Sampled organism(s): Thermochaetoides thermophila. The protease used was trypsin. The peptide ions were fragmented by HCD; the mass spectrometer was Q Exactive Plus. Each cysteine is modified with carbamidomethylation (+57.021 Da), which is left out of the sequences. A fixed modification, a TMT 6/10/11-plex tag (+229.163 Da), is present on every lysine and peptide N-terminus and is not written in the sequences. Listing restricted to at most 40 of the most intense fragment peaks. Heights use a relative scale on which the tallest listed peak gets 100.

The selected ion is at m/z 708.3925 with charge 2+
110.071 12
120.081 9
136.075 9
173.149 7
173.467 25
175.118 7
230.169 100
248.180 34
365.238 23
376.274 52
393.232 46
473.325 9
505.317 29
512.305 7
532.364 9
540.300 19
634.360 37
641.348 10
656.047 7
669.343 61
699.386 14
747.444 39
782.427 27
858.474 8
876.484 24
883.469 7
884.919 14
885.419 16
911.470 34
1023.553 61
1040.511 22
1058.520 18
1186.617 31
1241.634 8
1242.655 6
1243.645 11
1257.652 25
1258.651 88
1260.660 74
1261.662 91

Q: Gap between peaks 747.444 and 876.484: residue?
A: The interval measures 129.040 and matches glutamate (E), residue mass 129.043.

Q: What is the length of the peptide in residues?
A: 7 residues long.

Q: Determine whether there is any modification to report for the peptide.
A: No reportable modification.

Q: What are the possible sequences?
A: YFEIEEK (0.99)

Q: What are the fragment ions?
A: y1 (376.27); y2 (505.32); y3 (634.36); y4 (747.44); y5 (876.48); y6 (1023.55); b1 (393.23); b2 (540.30); b3 (669.34); b4 (782.43); b5 (911.47); b6 (1040.51); y5-H2O (858.47); a1 (365.24); a2 (512.31); a3 (641.35); a5 (883.47); precursor-H2O 2+ (699.39); imm(F) (120.08); imm(Y) (136.08); intact tag (230.17)

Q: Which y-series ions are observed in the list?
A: y1, y2, y3, y4, y5 and y6.